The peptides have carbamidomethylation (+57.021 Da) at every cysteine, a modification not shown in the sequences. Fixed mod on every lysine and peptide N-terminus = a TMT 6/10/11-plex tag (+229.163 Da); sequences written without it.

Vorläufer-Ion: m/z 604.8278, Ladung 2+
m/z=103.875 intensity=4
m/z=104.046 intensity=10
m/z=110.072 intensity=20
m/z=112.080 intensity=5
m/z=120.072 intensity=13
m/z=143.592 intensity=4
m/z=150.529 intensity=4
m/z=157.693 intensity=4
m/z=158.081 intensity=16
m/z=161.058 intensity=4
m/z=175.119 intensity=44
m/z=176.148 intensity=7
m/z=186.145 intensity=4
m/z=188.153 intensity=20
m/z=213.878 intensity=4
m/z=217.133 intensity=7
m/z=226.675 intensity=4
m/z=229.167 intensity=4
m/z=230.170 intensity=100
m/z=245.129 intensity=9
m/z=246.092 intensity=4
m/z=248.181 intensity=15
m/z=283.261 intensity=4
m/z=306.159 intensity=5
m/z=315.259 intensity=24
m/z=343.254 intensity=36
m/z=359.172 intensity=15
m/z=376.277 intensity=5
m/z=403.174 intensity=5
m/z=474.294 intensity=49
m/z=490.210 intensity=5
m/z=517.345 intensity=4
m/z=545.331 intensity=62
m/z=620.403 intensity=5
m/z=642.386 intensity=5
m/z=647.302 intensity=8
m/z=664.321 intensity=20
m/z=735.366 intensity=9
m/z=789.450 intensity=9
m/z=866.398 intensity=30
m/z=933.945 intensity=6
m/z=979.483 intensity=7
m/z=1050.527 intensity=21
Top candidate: LMAPFNMR
Estimated probability: 99%
Modifications: only the fixed ones; Chemical formula: C51[13C]4H90N13[15N]O12S2; Precursor error: +0.2 ppm; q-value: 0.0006; Organism: Homo sapiens; Observed mass: 1207.641 Da; Residues the ladder does not order: none
Peak assignments: 175.119 y1 +R, 306.159 y2 +M, 664.321 y5 +PFN, 735.366 y6 +A, 866.398 y7 +M, 343.254 b1 +L, 474.294 b2 +M, 545.331 b3 +A, 642.386 b4 +P, 789.450 b5 +F, 403.174 y3-NH3, 647.302 y5-NH3, 315.259 a1, 217.133 internal PF-CO, 245.129 internal PF, 246.092 internal NM, 359.172 internal PFN, 490.210 internal PFNM, 230.170 whole tag

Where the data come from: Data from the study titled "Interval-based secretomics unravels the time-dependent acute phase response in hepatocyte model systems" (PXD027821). Sample origin: Homo sapiens. Sample conditions: material: secretome (cell culture supernatant). The peptides come from proteins digested with trypsin. The data come from Q Exactive.